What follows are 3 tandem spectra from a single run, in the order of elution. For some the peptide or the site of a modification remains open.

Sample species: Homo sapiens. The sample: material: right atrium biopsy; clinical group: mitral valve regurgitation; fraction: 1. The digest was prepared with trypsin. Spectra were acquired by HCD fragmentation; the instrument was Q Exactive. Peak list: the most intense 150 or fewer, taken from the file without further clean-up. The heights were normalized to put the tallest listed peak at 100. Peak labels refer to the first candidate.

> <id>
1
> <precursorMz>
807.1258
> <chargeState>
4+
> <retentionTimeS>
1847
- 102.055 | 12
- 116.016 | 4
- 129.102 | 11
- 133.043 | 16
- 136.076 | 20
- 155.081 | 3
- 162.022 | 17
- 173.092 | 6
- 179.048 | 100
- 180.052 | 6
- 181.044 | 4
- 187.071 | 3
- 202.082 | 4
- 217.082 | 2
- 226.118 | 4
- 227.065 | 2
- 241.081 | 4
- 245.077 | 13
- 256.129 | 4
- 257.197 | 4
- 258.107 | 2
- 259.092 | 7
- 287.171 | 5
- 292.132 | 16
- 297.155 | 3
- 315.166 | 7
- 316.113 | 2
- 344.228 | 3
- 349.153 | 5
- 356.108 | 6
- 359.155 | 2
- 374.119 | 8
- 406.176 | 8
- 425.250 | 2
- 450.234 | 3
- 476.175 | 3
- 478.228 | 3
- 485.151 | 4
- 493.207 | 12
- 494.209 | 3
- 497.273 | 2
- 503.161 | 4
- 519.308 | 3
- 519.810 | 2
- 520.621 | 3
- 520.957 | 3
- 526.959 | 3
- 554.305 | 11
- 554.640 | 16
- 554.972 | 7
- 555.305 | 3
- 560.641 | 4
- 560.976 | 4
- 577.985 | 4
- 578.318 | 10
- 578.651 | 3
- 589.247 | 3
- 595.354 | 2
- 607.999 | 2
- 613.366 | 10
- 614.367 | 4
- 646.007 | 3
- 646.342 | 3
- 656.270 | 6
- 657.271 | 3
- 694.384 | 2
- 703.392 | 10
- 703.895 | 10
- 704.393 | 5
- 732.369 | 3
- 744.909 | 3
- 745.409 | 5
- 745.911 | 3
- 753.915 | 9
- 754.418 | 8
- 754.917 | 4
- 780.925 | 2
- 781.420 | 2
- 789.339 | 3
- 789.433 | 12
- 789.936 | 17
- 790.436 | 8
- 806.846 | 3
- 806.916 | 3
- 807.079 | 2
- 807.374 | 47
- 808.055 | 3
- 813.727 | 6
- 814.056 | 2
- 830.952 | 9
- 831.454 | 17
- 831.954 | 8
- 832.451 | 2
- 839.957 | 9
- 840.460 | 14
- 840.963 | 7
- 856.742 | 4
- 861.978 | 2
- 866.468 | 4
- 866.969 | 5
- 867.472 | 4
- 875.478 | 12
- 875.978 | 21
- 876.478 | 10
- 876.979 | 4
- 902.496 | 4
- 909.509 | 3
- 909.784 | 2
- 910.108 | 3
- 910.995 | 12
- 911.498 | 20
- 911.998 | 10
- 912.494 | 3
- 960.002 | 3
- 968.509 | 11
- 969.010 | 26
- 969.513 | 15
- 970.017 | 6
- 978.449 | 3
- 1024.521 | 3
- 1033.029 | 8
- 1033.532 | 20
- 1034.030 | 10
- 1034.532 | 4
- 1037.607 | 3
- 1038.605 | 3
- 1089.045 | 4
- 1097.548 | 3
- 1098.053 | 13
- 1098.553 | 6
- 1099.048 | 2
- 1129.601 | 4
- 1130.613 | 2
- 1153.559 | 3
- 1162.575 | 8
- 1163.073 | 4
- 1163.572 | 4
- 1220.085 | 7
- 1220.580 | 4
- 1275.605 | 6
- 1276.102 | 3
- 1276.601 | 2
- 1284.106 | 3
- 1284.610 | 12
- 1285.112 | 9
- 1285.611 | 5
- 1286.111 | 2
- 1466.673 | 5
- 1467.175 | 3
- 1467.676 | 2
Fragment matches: y1 +C[+57.0215] = 179.05 | y2 +L = 292.13 | y3 +G = 349.15 | y4 +G = 406.18 | y5 +S = 493.21 | y6 +Y = 656.27 | b2 +KK = 257.20 | b2^2 = 129.10 | b3 +S = 344.23 | b6 +PAT = 613.37 | b9 +PQA = 909.51 | b10 +K = 1037.61 | b10^2 = 519.31 | b14^2 = 703.39 | b15^2 +T = 753.92 | b16^2 +A = 789.43 | b17^2 +T = 839.96 | b18^2 +A = 875.48 | b19^2 +A = 911.00 | b20^2 +D = 968.51 | b20^3 = 646.01 | b21^2 +E = 1033.03 | b22^2 +E = 1097.55 | b25^2 +EDE = 1284.11 | b6-18 = 595.35 | b14-18^2 = 694.38 | b15-18^2 = 744.91 | b15-17^2 = 745.41 | b16-17^2 = 780.93 | b17-18^2 = 830.95 | b18-18^2 = 866.47 | b18-17^2 = 866.97 | b20-17^2 = 960.00 | b21-17^2 = 1024.52 | b22-17^2 = 1089.05 | b23-17^2 = 1153.56 | AT-18 internal = 155.08 | AT internal = 173.09 | AD internal = 187.07 | SGG internal = 202.08 | DE-28 internal = 217.08 | PQ internal = 226.12 | DE-18 internal = 227.07 | EE-18 internal = 241.08 | DE internal = 245.08 | SPA internal = 256.13 | AAD internal = 258.11 | EE internal = 259.09 | PQA internal = 297.16 | ATAA internal = 315.17 | ADE internal = 316.11 | DEE-18 internal = 356.11 | TAAD internal = 359.16 | DEE internal = 374.12 | PQAK internal = 425.25 | DEEE internal = 503.16 | imm(E) = 102.06 | imm(C(cam)) = 133.04 | imm(Y) = 136.08 | y1 M+1 = 180.05 | y5 M+1 = 494.21 | b10^2 M+1 = 519.81 | b6 M+1 = 614.37 | b20^3 M+1 = 646.34 | y6 M+1 = 657.27 | b14^2 M+1 = 703.90 | b14^2 M+2 = 704.39 | b15-17^2 M+1 = 745.91 | b15^2 M+1 = 754.42 | b15^2 M+2 = 754.92 | b16-17^2 M+1 = 781.42 | b16^2 M+1 = 789.94 | b16^2 M+2 = 790.44 | b17-18^2 M+1 = 831.45 | b17-18^2 M+2 = 831.95 | b17-18^2 M+3 = 832.45 | b17^2 M+1 = 840.46 | b17^2 M+2 = 840.96 | b18-17^2 M+1 = 867.47 | b18^2 M+1 = 875.98 | b18^2 M+2 = 876.48 | b18^2 M+3 = 876.98 | b19^2 M+1 = 911.50 | b19^2 M+2 = 912.00 | b19^2 M+3 = 912.49 | b20^2 M+1 = 969.01 | b20^2 M+2 = 969.51 | b20^2 M+3 = 970.02 | b21^2 M+1 = 1033.53 | b21^2 M+2 = 1034.03 | b21^2 M+3 = 1034.53 | b10 M+1 = 1038.61 | b22^2 M+1 = 1098.05 | b22^2 M+2 = 1098.55 | b22^2 M+3 = 1099.05 | b25^2 M+1 = 1284.61 | b25^2 M+2 = 1285.11 | b25^2 M+3 = 1285.61
Best match: KKSPATPQAKPDGVTATAADEEEDEYSGGLC[+57.0215] as its M+3 isotope, 99%
Modified residues: carbamidomethylation on C31 | Explained intensity: 75% | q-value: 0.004 | Protein's organism: Homo sapiens | Residues whose order the peaks leave open: P4-T6, P7-A9, P11-V14, E23-E25

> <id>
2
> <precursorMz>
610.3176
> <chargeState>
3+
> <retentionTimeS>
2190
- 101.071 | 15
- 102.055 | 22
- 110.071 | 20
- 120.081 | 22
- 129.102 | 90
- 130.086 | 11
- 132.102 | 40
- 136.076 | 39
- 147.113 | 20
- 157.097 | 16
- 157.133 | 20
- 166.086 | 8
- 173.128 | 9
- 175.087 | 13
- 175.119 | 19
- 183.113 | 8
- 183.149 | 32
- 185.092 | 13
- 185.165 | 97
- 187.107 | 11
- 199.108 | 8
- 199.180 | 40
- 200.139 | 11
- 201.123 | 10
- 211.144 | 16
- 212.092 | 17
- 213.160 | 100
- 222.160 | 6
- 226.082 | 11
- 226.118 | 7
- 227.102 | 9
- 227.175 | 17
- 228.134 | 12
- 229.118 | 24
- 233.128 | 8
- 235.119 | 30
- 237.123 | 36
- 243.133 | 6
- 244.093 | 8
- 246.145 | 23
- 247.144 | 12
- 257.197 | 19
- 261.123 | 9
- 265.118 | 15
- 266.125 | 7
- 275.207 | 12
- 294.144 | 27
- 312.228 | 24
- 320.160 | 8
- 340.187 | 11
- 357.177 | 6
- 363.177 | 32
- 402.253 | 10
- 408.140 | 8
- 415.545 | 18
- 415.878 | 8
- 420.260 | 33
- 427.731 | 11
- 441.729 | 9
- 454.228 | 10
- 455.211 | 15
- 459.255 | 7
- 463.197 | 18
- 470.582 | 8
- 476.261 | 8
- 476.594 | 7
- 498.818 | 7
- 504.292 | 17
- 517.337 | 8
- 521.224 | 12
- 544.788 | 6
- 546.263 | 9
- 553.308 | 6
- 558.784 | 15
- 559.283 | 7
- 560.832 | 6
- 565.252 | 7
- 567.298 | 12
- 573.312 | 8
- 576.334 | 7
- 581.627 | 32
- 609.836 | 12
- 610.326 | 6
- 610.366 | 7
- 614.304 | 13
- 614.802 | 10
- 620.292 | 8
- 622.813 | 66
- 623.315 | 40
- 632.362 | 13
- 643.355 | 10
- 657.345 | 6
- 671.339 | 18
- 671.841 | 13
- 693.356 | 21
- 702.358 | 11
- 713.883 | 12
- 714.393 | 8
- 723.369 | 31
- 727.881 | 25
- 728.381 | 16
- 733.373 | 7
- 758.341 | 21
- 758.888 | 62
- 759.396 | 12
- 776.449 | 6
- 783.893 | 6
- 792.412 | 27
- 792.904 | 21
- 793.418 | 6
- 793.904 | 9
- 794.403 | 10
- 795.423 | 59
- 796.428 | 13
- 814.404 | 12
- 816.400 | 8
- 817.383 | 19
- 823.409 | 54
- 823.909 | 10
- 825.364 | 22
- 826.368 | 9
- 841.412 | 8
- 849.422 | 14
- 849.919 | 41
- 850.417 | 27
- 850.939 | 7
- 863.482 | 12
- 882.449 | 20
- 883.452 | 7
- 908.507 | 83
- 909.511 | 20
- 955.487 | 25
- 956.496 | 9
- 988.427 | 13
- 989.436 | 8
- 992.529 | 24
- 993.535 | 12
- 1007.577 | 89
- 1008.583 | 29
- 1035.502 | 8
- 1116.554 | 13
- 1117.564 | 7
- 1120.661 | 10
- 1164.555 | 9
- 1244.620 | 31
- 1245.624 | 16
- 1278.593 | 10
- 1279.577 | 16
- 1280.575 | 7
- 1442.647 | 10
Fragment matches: y1 +L = 132.10 | y2 +N = 246.15 | b2 +KK = 257.20 | b2^2 = 129.10 | b3 +Y = 420.26 | b6 +PYW[+15.9949] = 882.45 | b6^2 = 441.73 | b8 +PH = 1116.55 | b8^2 = 558.78 | b9 +Q = 1244.62 | b9^2 = 622.81 | b10^2 +P = 671.34 | b11^2 +I = 727.88 | b13^2 +EN = 849.42 | y2-18 = 228.13 | y2-17 = 229.12 | y3-18 = 357.18 | b3-18 = 402.25 | b9-17^2 = 614.30 | b12-17^2 = 783.89 | PIE internal = 340.19 | PHQ internal = 363.18 | PIEN internal = 454.23 | PYW[+15.9949] internal = 463.20 | HQPI internal = 476.26 | W[+15.9949]PHQ internal = 565.25 | PHQPI internal = 573.31 | PHQPIE internal = 702.36 | PYW[+15.9949]PHQ internal = 825.36 | imm(Q) = 101.07 | imm(E) = 102.06 | imm(H) = 110.07 | imm(Y) = 136.08 | b8^2 M+1 = 559.28 | b9-17^2 M+1 = 614.80 | b9^2 M+1 = 623.32 | b10^2 M+1 = 671.84 | b11^2 M+1 = 728.38 | PYW[+15.9949]PHQ internal M+1 = 826.37 | b6 M+1 = 883.45 | b8 M+1 = 1117.56 | b9 M+1 = 1245.62
Best match: KKYPYW[+15.9949]PHQPIENL, 55%; KKYP[+15.9949]YWPHQPIENL, 15%

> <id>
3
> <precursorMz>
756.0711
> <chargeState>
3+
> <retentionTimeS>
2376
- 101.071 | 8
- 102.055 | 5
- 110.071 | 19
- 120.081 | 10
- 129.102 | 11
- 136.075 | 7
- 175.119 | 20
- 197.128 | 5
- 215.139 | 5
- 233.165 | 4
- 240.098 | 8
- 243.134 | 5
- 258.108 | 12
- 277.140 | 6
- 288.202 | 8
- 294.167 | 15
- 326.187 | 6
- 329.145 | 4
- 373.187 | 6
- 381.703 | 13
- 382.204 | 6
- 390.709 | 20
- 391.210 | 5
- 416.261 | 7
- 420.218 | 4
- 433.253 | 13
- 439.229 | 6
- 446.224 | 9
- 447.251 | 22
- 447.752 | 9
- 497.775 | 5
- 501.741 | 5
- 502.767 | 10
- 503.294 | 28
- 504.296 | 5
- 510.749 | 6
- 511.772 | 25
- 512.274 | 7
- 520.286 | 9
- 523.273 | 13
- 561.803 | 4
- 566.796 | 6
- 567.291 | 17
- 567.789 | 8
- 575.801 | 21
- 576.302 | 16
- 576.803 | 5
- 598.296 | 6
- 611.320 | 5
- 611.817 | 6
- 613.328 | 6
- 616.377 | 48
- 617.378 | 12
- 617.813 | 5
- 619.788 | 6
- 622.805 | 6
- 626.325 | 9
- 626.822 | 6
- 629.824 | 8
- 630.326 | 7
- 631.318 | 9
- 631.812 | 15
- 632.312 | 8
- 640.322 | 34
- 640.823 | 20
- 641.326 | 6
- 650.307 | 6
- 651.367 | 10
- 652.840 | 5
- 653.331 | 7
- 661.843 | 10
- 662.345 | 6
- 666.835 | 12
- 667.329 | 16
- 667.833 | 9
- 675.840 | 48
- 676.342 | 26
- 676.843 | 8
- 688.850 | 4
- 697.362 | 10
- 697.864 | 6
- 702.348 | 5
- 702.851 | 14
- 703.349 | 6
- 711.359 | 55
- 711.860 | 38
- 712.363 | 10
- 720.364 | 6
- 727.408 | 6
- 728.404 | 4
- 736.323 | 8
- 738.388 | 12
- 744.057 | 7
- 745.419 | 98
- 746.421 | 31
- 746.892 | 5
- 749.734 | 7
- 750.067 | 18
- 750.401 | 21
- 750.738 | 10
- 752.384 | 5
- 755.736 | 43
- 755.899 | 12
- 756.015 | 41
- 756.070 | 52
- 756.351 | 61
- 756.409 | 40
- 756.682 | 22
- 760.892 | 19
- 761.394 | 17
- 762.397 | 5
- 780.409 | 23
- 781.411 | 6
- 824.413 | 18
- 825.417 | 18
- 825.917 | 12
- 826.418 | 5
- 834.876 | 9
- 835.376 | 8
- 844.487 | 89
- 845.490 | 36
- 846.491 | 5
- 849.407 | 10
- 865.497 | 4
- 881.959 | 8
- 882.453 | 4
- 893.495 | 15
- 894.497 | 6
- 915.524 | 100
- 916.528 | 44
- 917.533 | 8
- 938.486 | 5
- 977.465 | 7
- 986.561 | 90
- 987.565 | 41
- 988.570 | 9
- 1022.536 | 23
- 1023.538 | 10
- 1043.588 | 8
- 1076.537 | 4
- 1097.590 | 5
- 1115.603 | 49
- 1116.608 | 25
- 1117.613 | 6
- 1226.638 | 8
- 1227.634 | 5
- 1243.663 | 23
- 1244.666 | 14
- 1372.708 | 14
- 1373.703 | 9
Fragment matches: y1 +R = 175.12 | y2 +L = 288.20 | y3 +Q = 416.26 | y4 +S = 503.29 | y5 +L = 616.38 | y6 +E = 745.42 | y7 +V = 844.49 | y8 +A = 915.52 | y9 +A = 986.56 | y10 +E = 1115.60 | y11 +Q = 1243.66 | y12 +E = 1372.71 | b2 +HR = 294.17 | b4 +TQ = 523.27 | b5 +K = 651.37 | b5^2 = 326.19 | b6 +E = 780.41 | b6^2 = 390.71 | b7 +I = 893.50 | b7^2 = 447.25 | b8 +E = 1022.54 | b8^2 = 511.77 | b9^2 +Q = 575.80 | b10^2 +E = 640.32 | b11^2 +A = 675.84 | b12^2 +A = 711.36 | b13^2 +V = 760.89 | b15^2 +EL = 881.96 | y6-18 = 727.41 | y10-18 = 1097.59 | y11-17 = 1226.64 | y11-18^2 = 613.33 | b2-17 = 277.14 | b6-18^2 = 381.70 | b8-18^2 = 502.77 | b9-18^2 = 566.80 | b9-17^2 = 567.29 | b10-18^2 = 631.32 | b10-17^2 = 631.81 | b11-18^2 = 666.84 | b11-17^2 = 667.33 | b12-18^2 = 702.35 | b12-17^2 = 702.85 | b13-17^2 = 752.38 | a7 = 865.50 | precursor-18^3 = 749.73 | precursor-17^3 = 750.07 | precursor^3 = 755.74 | EI-28 internal = 215.14 | EQ-18 internal = 240.10 | EI internal = 243.13 | EQ internal = 258.11 | QEA internal = 329.15 | imm(Q) = 101.07 | imm(E) = 102.06 | imm(H) = 110.07 | b6-18^2 M+1 = 382.20 | b6^2 M+1 = 391.21 | b7^2 M+1 = 447.75 | y4 M+1 = 504.30 | b8^2 M+1 = 512.27 | b9-17^2 M+1 = 567.79 | b9^2 M+1 = 576.30 | b9^2 M+2 = 576.80 | y5 M+1 = 617.38 | b10-17^2 M+1 = 632.31 | b10^2 M+1 = 640.82 | b10^2 M+2 = 641.33 | b11-17^2 M+1 = 667.83 | b11^2 M+1 = 676.34 | b11^2 M+2 = 676.84 | b12-17^2 M+1 = 703.35 | b12^2 M+1 = 711.86 | b12^2 M+2 = 712.36 | y6 M+1 = 746.42 | precursor-17^3 M+1 = 750.40 | precursor-17^3 M+2 = 750.74 | precursor^3 M+1 = 756.07 | precursor^3 M+2 = 756.41 | b13^2 M+1 = 761.39 | b6 M+1 = 781.41 | y7 M+1 = 845.49 | y7 M+2 = 846.49 | b15^2 M+1 = 882.45 | b7 M+1 = 894.50 | y8 M+1 = 916.53 | y8 M+2 = 917.53 | y9 M+1 = 987.57 | y9 M+2 = 988.57 | b8 M+1 = 1023.54 | y10 M+1 = 1116.61 | y10 M+2 = 1117.61 | y11-17 M+1 = 1227.63 | y11 M+1 = 1244.67 | y12 M+1 = 1373.70
Best match: HRTQKEIEQEAAVELSQLR as its M+1 isotope, 99%
Modified residues: none | Explained intensity: 78% | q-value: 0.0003 | Protein's organism: Homo sapiens | Residues whose order the peaks leave open: H1-R2, T3-Q4